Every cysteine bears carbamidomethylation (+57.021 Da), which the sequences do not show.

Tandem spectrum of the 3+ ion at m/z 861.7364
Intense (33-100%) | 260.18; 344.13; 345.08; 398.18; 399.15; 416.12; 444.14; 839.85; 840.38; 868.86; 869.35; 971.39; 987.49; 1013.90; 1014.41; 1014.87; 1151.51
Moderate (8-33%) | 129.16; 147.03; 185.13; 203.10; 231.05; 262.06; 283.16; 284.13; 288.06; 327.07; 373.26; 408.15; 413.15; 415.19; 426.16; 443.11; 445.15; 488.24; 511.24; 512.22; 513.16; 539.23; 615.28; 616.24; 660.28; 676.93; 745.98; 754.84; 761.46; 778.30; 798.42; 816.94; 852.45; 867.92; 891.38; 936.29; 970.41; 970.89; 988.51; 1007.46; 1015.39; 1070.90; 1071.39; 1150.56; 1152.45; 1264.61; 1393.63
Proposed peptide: GGNDVISGFGGNDELYGN(+0.98)RGDDLLK
Confidence: 85%
Modifications: deamidation on N18 | Explained intensity: 44% | Backbone bonds with an ion: 15 of 24 | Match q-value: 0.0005 | Precursor neutral mass: 2582.187 Da
Fragment annotation: [(129.16, "y1-H2O"), (147.03, "y1"), (260.18, "y2"), (327.07, "b4-NH3"), (344.13, "b4"), (373.26, "y3"), (415.19, "a5"), (426.16, "b5-NH3"), (443.11, "b5"), (488.24, "y4"), (539.23, "b6-NH3"), (615.28, "a7"), (660.28, "y6 or b14(2+)"), (676.93, "y19(3+)"), (745.98, "y13-H2O(2+)"), (754.84, "y13(2+)"), (798.42, "b16(2+) or y7-H2O"), (840.38, "y15(2+)"), (868.86, "y16(2+)"), (971.39, "y18(2+)"), (988.51, "y9"), (1014.41, "y19(2+)"), (1070.90, "y20(2+)"), (1151.51, "y10"), (1152.45, "y10+i"), (1264.61, "y11"), (1393.63, "y12")]

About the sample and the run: The sample derives from Trichodesmium erythraeum IMS101. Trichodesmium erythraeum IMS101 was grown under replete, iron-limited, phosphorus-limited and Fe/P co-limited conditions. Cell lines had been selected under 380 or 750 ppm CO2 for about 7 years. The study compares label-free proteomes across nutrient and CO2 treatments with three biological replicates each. Conditions of this sample: strain: IMS101. Digestion was done with trypsin. Acquired on Orbitrap Fusion. Fragments were measured at unit resolution, so match them within 0.5 m/z.